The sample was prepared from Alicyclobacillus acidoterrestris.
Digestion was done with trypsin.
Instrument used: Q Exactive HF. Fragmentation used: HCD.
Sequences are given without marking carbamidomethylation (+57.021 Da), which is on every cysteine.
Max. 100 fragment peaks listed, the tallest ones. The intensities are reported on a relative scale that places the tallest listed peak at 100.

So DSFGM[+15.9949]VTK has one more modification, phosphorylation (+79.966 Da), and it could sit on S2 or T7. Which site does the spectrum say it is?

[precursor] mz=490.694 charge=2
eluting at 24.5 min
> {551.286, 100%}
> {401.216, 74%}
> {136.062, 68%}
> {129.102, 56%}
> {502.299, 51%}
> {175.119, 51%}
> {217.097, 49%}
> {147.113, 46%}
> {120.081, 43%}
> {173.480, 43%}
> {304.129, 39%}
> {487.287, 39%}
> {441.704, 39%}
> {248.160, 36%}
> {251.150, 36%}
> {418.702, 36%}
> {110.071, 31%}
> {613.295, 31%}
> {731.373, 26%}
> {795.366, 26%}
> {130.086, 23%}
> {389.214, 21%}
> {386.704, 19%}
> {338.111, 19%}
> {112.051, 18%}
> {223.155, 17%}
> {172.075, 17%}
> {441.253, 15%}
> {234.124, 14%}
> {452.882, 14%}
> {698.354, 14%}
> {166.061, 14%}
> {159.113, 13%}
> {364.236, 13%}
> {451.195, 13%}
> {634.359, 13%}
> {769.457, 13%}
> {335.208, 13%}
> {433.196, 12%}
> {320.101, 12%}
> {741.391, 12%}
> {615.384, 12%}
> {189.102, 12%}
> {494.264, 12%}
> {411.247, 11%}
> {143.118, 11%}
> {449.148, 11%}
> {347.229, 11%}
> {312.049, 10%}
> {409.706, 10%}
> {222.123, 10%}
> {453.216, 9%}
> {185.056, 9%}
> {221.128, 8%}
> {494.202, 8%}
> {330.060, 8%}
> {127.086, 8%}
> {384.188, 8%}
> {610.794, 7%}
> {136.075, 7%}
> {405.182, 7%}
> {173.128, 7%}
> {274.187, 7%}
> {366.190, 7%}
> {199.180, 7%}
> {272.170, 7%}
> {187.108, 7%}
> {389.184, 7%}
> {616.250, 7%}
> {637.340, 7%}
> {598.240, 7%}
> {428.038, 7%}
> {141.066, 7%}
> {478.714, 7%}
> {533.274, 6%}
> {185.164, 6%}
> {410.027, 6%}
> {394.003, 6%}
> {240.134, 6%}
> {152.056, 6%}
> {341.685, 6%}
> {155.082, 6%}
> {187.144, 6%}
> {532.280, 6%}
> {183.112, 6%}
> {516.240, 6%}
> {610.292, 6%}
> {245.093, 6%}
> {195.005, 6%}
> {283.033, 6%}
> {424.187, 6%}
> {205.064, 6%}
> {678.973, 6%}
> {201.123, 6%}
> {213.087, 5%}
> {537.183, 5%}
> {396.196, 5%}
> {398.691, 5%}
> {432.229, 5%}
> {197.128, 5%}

It is S2, and not T7, that fits y2 at 248.160, y5 at 551.286 and y6 at 698.354. Site = S2; peptide = DS[+79.9663]FGM[+15.9949]VTK.

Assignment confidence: 0.99
Annotation:
- 120.081: F immonium
- 129.102: y1-18
- 130.086: y1-17
- 147.113: y1
- 185.056: b2-98
- 248.160: y2
- 283.033: b2
- 347.229: y3
- 384.188: y7-98^2
- 405.182: int. GM[+15.9949]VT
- 441.704: precursor-98^2
- 487.287: y5-64
- 494.264: y4
- 533.274: y5-18
- 551.286: y5
- 634.359: y6-64
- 698.354: y6